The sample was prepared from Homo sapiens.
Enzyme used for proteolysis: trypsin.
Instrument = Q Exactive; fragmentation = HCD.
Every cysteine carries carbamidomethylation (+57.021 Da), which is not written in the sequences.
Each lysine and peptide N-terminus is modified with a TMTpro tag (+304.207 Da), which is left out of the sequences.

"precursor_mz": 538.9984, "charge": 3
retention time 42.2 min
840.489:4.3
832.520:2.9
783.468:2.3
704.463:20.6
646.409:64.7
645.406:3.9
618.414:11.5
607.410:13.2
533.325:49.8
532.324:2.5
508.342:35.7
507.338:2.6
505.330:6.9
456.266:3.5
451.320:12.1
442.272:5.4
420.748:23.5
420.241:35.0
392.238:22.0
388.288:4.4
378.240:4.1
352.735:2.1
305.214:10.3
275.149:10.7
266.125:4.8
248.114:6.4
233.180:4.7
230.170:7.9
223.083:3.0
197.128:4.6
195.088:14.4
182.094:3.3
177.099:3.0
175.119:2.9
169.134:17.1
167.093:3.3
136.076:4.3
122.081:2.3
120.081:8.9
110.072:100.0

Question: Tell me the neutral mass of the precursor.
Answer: 1613.973 Da, calculated as (m/z − 1.00728) × 3.

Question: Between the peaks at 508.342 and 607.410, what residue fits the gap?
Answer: The peaks are 99.068 apart, matching valine (V) with residue mass 99.068.

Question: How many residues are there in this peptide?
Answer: A total of 10 residues.

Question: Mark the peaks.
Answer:
* 451.320 = y1
* 508.342 = y2
* 607.410 = y3
* 704.463 = y4
* 352.735 = y4++
* 832.520 = y6
* 420.241 = b1
* 533.325 = b2
* 646.409 = b3
* 783.468 = b4
* 392.238 = b4++
* 840.489 = b5
* 420.748 = b5++
* 456.266 = b6++
* 505.330 = a2
* 618.414 = a3
* 167.093 = int(HG-CO)
* 169.134 = int(PV-CO)
* 195.088 = int(HG)
* 197.128 = int(PV)
* 266.125 = int(HGA)
* 110.072 = imm. H
* 305.214 = intact tag

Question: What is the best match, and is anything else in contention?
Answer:
1. DLIHGAPVGK - 99%

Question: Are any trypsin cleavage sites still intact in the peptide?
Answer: Missed sites: 0.

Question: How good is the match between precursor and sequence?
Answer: Computed m/z 538.9990, giving -1.0 ppm error.

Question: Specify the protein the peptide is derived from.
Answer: Structural maintenance of chromosomes protein 1A (SMC1A, Q14683), residues 63 to 72.